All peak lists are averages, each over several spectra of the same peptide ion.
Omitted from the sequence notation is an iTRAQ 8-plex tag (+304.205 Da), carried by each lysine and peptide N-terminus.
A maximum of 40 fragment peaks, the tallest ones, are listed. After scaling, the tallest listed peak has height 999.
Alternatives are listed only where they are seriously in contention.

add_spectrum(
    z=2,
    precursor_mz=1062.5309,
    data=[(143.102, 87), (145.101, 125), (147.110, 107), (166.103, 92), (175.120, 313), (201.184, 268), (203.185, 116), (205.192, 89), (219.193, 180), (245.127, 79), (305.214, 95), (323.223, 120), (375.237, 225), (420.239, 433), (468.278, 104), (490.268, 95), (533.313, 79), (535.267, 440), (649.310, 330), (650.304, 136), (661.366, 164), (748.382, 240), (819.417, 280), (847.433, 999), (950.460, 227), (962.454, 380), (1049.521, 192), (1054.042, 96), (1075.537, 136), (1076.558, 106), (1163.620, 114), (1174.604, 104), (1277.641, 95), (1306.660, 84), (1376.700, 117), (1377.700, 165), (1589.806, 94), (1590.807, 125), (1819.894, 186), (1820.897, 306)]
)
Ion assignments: 175.12 is y1 +R | 375.24 is y3 +IS | 533.31 is y5 +GT | 661.37 is y6 +Q | 847.43 is y8 +GE | 962.45 is y9 +N[+0.9840] | 1075.54 is y10 +I | 1174.60 is y11 +V | 1376.70 is y13 +AM | 1589.81 is y15 +NV | 420.24 is b1 +D | 535.27 is b2 +D | 649.31 is b3 +N | 748.38 is b4 +V | 819.42 is b5 +A | 950.46 is b6 +M | 1049.52 is b7 +V | 1277.64 is b9 +IN[+0.9840] | 245.13 is y2-17 | 1054.04 is p-17^2+ | 305.21 is whole tag | 650.30 is b3 iso1 | 1076.56 is y10 iso1 | 1377.70 is y13 iso1 | 1590.81 is y15 iso1
Call: DDNVAMVIN[+0.9840]GEQGTISR (prob. 99%)
Elemental formula: C80[13C]7H146N25[15N]O33S
Calculated mass: 2123.0472 Da
Matched intensity: 73%
Residues the ladder does not order: G10-E11, G13-T14, I15-S16

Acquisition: The material is from Escherichia coli. How were the ions fragmented? By HCD.